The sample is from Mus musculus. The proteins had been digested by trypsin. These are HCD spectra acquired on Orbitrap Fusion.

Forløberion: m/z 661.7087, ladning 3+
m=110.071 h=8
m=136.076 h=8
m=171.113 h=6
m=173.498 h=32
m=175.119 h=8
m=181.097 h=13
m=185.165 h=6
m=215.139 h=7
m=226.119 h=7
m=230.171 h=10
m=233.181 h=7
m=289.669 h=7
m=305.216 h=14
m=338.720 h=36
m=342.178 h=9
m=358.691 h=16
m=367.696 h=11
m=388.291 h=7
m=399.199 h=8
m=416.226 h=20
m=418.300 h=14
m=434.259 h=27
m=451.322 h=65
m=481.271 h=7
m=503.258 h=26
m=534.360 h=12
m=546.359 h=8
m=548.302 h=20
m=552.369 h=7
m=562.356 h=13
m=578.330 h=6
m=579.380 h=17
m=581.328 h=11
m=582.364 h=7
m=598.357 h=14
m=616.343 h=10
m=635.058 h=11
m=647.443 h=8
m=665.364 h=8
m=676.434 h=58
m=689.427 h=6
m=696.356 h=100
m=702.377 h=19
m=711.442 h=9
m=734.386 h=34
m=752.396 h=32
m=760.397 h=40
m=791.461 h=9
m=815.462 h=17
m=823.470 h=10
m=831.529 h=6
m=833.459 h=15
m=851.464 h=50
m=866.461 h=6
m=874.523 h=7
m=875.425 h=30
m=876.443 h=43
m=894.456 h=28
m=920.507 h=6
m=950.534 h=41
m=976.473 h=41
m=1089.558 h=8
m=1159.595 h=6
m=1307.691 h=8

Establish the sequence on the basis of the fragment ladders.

Since the precursor at m/z 661.7087 has charge 3+, its neutral mass is 1982.104 Da.

The y ions, taken from the C-terminus, build up from water plus a proton (19.018):
y1 451.322: +432.304 = K(+304.21)
y2 579.380: +128.058 = Q
y3 676.434: +97.054 = P
y4 791.461: +115.027 = D
y5 920.507: +129.046 = E
Delta mass, final y ion to intact peptide (MH+): 1062.60 = a gap that this step does not resolve

Series: b; read from: N-terminus; start: a proton (1.007):
b1 418.300: +417.293 = L/I with the terminal +304.21
b2 578.330: +160.030 = C(+57.02)
b3 665.364: +87.034 = S
b4 752.396: +87.032 = S
b5 851.464: +99.068 = V
b6 950.534: +99.070 = V
b? 1307.691: +357.157 = a gap that this step does not resolve
The gap from the last b ion to the whole peptide (MH+, less water) is 657.41, which corresponds to a gap that this step does not resolve

b 950.534 plus y 920.507 differs from the neutral mass plus two protons by 113.08 = L/I

The matched sequence, [+304.2071]-LC[+57.0215]SSVVIEDPQK[+304.2071], has a theoretical mass of 1982.100 Da. Telling L from I takes more than these masses.

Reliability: 99%
Explained peaks: 305.216: intact tag, 338.720: y3^2, 418.300: b1, 451.322: y1, 562.356: y2-NH3, 578.330: b2, 579.380: y2, 665.364: b3, 676.434: y3, 734.386: b4-H2O, 752.396: b4, 791.461: y4, 823.470: a5, 833.459: b5-H2O, 851.464: b5, 920.507: y5, 950.534: b6, 1307.691: b9
Probable second peptide in the scan: [+304.2071]-EFDPTITDGSLSGPSR (3+), giving 175.119: y1, 416.226: y4, 503.258: y5, 581.328: b2, 616.343: y6, 696.356: b3, 760.397: y8, 875.425: y9, 894.456: b5, 976.473: y10, 1089.558: y11